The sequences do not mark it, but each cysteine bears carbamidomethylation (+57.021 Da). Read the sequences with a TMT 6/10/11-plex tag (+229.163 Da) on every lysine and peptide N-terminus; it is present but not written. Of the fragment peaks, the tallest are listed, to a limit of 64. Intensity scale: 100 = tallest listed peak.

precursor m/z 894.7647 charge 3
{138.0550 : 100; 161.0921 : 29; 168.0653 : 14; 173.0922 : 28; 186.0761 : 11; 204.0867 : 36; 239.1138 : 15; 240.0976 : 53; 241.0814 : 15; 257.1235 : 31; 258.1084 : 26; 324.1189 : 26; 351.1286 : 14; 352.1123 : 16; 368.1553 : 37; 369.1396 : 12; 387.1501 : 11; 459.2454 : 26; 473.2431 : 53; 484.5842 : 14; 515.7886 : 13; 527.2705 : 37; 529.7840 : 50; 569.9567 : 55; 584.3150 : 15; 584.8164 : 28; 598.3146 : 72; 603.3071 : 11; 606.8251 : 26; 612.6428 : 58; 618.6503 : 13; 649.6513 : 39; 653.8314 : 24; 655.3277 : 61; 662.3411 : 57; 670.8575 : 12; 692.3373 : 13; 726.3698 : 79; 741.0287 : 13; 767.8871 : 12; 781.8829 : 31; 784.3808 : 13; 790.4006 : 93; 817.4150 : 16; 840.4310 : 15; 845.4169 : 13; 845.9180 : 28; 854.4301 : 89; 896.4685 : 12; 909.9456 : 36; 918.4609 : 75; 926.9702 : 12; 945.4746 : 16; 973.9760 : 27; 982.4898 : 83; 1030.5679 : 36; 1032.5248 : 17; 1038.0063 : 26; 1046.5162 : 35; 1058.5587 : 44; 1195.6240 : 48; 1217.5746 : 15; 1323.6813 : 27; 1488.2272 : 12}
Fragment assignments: [(161.0921, "y_2 +AA"), (817.4150, "b_5"), (945.4746, "b_6 +Q"), (473.2431, "b_6^2"), (1058.5587, "b_7 +L"), (529.7840, "b_7^2"), (1195.6240, "b_8 +H"), (598.3146, "b_8^2"), (1323.6813, "b_9 +Q"), (662.3411, "b_9^2"), (726.3698, "b_10^2 +Q"), (790.4006, "b_11^2 +Q"), (854.4301, "b_12^2 +Q"), (918.4609, "b_13^2 +Q"), (982.4898, "b_14^2 +Q"), (1046.5162, "b_15^2 +Q"), (653.8314, "b_9-17^2"), (781.8829, "b_11-17^2"), (845.4169, "b_12-18^2"), (845.9180, "b_12-17^2"), (909.9456, "b_13-17^2"), (973.9760, "b_14-17^2"), (1038.0063, "b_15-17^2"), (1217.5746, "b_18-17^2"), (1030.5679, "a_7"), (173.0922, "TA internal"), (240.0976, "EQ-18 internal"), (257.1235, "QQ internal"), (258.1084, "EQ internal"), (369.1396, "QEE-18 internal"), (387.1501, "QEE internal")]
Call: RAACEQLHQQQQQQQEETAAA (secure)
Chemical formula: C105[13C]4H177N36[15N]O40S | Calculated mass: 2681.2779 Da | Precursor error: -2.1 ppm | Matched intensity: 61% | Cleavages seen: 12 of 20 | Source protein: Transcriptional activator protein Pur-alpha (PURA, Q00577) | Species: Homo sapiens | Observed mass: 2681.272 Da | Termini: one end was not made by the enzyme | Order not fixed by the main ion series: R1-E5, E16-A19

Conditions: Sample species: Homo sapiens. The sample: material: lung tissue; clinical group: never-smoker lung adenocarcinoma without EGFR or ALK alteration; extract: tryptic peptides, high-pH reversed-phase fraction, global proteome; fraction: 9. Proteolysis: trypsin. MS instrument: Q Exactive | fragmentation: HCD.